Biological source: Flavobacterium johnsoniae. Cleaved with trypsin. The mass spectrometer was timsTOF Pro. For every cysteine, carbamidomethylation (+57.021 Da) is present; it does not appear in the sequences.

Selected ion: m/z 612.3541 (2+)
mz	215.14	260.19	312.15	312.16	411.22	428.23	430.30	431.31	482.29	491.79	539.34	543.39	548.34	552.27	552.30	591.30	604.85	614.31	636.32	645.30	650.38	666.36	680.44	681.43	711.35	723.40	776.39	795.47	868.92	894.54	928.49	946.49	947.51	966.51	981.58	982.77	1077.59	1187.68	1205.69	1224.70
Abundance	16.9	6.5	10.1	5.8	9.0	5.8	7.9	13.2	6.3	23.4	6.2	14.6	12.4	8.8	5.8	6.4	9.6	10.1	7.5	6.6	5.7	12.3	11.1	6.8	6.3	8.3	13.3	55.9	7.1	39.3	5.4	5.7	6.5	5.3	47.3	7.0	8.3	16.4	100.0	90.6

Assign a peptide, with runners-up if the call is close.
ELSVDHLLGIK - very high, 99%

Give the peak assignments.
430.30 is y4, 543.39 is y5, 680.44 is y6, 795.47 is y7, 894.54 is y8, 981.58 is y9, 1077.59 is b10, 482.29 is y9-H2O(2+), 312.16 is b3-H2O, 776.39 is b7-H2O, 215.14 is a2

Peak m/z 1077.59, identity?
Assignment for m/z 1077.59: b10, i.e. the first 10 residues (ELSVDHLLGI), charge 1+.

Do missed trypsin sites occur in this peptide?
None were missed.

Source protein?
Aspartate carbamoyltransferase catalytic subunit (pyrB, A5FB79), residues 3 to 13.